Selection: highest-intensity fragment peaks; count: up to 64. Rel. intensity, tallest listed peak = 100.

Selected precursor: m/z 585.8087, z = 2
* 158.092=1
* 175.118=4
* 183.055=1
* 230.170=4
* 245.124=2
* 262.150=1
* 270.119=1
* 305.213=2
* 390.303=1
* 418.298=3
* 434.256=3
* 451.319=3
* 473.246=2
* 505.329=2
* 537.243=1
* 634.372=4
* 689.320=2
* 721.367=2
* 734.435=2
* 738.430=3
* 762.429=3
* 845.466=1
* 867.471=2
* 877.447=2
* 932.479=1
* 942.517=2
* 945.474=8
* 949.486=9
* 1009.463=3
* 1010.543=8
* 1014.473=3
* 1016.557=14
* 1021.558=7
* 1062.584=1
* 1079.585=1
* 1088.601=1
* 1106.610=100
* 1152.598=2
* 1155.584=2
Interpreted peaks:
175.118	y1+ +R
262.150	y2+ +S
537.243	y4+ +QM[Oxidation]
418.298	b1+ +[TMTpro]-L
505.329	b2+ +S
634.372	b3+ +E
762.429	b4+ +Q
158.092	y1-NH3+
245.124	y2-NH3+
473.246	y4-CH4SO+
689.320	y6-CH4SO+
845.466	b5-CH4SO+
390.303	a1+
734.435	a4+
305.213	cleaved tag
What it could be:
1. [TMTpro]-LSEQM[Oxidation]SR (prob. 0.90)
PTMs: a TMTpro tag on the N-terminus and oxidation on M5; Chemical formula: C41[13C]7H84N12[15N]2O17S; Calculated mass: 1169.6035 Da; Precursor mass error: -0.6 ppm; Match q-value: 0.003; Protein match: Protein-cysteine N-palmitoyltransferase HHAT-like protein (Hhatl, Q9D1G3); Precursor neutral mass: 1169.603 Da

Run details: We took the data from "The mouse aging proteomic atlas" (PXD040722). The origin of the sample is Mus musculus. The sample: strain: C57BL/6J; genotype: wild type; mixed in run: ages 6, 15, 24 and 30 months. The proteins had been digested by trypsin. Instrument | Orbitrap Fusion Lumos.